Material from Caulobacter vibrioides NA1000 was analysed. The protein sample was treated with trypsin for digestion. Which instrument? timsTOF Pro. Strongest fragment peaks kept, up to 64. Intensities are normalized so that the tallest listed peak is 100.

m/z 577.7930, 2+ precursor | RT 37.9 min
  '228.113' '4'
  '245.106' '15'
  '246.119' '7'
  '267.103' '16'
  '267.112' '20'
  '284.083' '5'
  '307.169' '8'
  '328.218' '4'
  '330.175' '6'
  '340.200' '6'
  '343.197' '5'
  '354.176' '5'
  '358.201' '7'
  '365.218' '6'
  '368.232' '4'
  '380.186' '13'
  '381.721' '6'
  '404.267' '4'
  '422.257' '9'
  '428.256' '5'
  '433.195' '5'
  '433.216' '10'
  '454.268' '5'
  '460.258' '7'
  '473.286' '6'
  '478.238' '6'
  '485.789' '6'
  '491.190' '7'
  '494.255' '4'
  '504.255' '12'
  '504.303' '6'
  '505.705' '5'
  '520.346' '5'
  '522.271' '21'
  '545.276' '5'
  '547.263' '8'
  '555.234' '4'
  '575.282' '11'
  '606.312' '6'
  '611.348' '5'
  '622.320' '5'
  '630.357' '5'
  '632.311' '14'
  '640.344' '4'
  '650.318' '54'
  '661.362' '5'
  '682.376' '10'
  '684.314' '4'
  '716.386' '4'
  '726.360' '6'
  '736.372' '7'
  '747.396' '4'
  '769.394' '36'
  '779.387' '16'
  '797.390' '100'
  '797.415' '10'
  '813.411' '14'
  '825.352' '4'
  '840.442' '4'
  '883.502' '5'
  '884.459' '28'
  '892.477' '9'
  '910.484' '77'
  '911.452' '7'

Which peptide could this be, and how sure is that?
1) EHLAAAGFLPE: firm, 99%

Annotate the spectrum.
[(267.112, "b_2"), (358.201, "y_3"), (380.186, "b_3"), (433.216, "b_4-H2O"), (504.255, "b_5-H2O"), (522.271, "b_5"), (632.311, "b_7-H2O"), (650.318, "b_7"), (779.387, "b_8-H2O"), (797.390, "b_8"), (892.477, "b_9-H2O"), (910.484, "b_9")]

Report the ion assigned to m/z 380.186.
You are looking at b_3 at m/z 380.186, which corresponds to the first 3 residues (EHL), charge 1+.